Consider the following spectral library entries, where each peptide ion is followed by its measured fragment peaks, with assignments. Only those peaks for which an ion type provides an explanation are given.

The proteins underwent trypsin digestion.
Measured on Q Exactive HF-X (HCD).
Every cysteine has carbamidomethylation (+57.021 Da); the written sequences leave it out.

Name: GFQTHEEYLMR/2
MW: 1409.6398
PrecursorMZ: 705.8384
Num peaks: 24
101.07 87 immonium Q
104.05 46 immonium M
110.07 26 immonium H
120.08 22 immonium F
175.12 51 y1
177.10 77 a2
205.10 42 b2
306.16 18 y2
333.16 36 b3
434.21 18 b4
489.23 68 y7(2+)
539.76 37 y8(2+)
553.26 17 b9(2+)
571.28 15 b5
582.32 39 y4
594.78 50 y9-18(2+)
595.28 75 y9-17(2+)
603.79 24 y9(2+)
696.83 49 p-18(2+)
700.32 16 b6
711.36 48 y5
840.40 93 y6
977.46 100 y7
1078.51 86 y8
How sure: very strong

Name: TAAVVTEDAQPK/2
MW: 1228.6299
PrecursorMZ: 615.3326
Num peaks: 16
129.10 33 y1-18
130.09 22 y1-17
145.10 38 a2
147.11 51 y1
173.09 71 b2
244.13 100 b3
244.17 31 y2
315.21 29 a4
343.20 35 b4
443.27 12 y4
558.30 9 y5
687.34 15 y6
788.39 65 y7
887.46 83 y8
986.53 21 y9
1057.57 23 y10
How sure: very strong

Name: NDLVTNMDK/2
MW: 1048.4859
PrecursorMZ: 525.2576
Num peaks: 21
104.05 100 immonium M
129.10 51 y1-18
130.09 14 y1-17
147.12 25 y1
202.09 33 a2
212.07 6 b2-18
213.05 8 b2-17
230.08 76 b2
244.13 10 y2-18
262.14 14 y2
315.17 14 a3
325.15 7 b3-18
326.14 9 b3-17
343.17 54 b3
393.18 16 y3
424.23 27 b4-18
462.17 7 int. TNMD
507.23 16 y4
608.28 84 y5
707.35 78 y6
820.44 41 y7
How sure: very strong

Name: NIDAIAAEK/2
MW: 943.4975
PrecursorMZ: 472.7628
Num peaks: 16
102.06 12 immonium E
129.10 86 y1-18
130.09 24 y1-17
147.11 41 y1
200.14 100 a2
228.14 13 b2
258.15 19 y2-18
276.16 17 y2
300.16 9 int. IDA
347.20 13 y3
359.20 4 y7(2+)
371.20 8 int. DAIA
418.24 21 y4
531.32 8 y5
602.36 13 y6
717.39 52 y7
How sure: very strong